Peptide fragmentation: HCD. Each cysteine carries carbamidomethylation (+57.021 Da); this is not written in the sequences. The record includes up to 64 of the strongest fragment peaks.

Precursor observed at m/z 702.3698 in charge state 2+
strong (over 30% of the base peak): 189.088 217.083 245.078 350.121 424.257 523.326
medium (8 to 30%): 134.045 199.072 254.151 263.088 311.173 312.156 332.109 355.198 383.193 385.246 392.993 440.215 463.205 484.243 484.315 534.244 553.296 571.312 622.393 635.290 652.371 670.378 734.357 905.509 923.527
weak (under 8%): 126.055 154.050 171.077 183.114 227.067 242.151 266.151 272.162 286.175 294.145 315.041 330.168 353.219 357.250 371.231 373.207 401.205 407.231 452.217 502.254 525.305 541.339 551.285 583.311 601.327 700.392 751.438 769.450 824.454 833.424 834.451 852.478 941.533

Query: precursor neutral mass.
The m/z less the proton mass (1.00728), all multiplied by 2, is 1402.725 Da.

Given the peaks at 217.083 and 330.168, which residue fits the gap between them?
Gap: 113.085 | Match: leucine or isoleucine (L/I) | Residue mass: 113.084

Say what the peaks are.
217.083: b2, 350.121: y3, 245.078: y2-H2O, 189.088: a2, 553.296: b6-H2O, 635.290: y6, 312.156: b3-H2O, 263.088: y2, 652.371: b7-H2O, 463.205: y4, 923.527: b10-H2O, 332.109: y3-H2O, 199.072: b2-H2O, 440.215: b5-H2O, 385.246: internal VTAI, 383.193: b4-H2O, 534.244: y5, 670.378: b7, 734.357: y7, 254.151: internal SIA-H2O, 571.312: b6, 134.045: y1, 833.424: y8, 401.205: b4, 330.168: b3, 751.438: b8-H2O, 852.478: b9-H2O, 941.533: b10, 272.162: internal SIA, 373.207: a4, 242.151: internal IAG, 371.231: internal VVTA, 286.175: internal TAI, 769.450: b8

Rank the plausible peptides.
ESIAGLVVTAISED (almost certain)

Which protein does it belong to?
Transmembrane protein 252 (TMEM252, Q8N6L7), residues 149 to 162.

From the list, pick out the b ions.
b2, b3, b4, b6, b7, b8 and b10.